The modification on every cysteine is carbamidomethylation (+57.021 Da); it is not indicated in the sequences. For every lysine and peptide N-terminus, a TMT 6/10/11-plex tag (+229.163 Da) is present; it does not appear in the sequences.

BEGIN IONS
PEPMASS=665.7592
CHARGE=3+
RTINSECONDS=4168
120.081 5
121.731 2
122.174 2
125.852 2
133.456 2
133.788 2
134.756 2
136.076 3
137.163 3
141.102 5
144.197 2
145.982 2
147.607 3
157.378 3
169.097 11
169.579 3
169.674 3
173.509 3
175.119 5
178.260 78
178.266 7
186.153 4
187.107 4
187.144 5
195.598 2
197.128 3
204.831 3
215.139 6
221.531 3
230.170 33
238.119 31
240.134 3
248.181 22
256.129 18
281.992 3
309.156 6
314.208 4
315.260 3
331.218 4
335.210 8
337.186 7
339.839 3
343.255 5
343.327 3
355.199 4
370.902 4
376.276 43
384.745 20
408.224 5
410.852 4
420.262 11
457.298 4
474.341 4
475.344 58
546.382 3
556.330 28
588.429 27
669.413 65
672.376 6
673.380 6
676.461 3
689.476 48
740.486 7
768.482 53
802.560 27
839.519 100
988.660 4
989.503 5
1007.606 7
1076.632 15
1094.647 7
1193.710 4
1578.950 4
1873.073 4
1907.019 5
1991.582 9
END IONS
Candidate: GPTALVAPASVITIVK [confident]
Formula: C87[13C]8H165N19[15N]2O24
Calculated monoisotopic mass: 1994.2545 Da
Bonds covered: 11 of 15
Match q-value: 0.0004
Residues the ladder does not order: G1-A4, P8-A9
Fragment assignments: b7 = 839.52; b5 = 669.41; y2 = 475.34; b6 = 768.48; y4 = 689.48; y1 = 376.28; cleaved tag = 230.17; internal PAS-H2O = 238.12; b4 = 556.33; y3 = 588.43; y5 = 802.56; internal PAS = 256.13; b10-H2O = 1076.63; internal AP = 169.10; a6 = 740.49; b9 = 1007.61; b10 = 1094.65; internal IT = 215.14; internal AP-CO = 141.10; internal IT-CO = 187.14; a3 = 457.30; y7 = 988.66; internal VIT = 314.21; internal SV = 187.11; b11 = 1193.71; internal PASV = 355.20; internal APA = 240.13; internal IT-H2O = 197.13

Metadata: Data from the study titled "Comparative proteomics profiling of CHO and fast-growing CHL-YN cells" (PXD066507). The sample was obtained from Cricetulus griseus. Recorded for this sample: tmt channels: CHO-K1-IgG cells, CHL-YN-IgG cells, lung tissue (triplicates); fraction: 23. Enzymatic digestion was performed using trypsin. The instrument in this experiment was Orbitrap Fusion Lumos; ions were fragmented by HCD.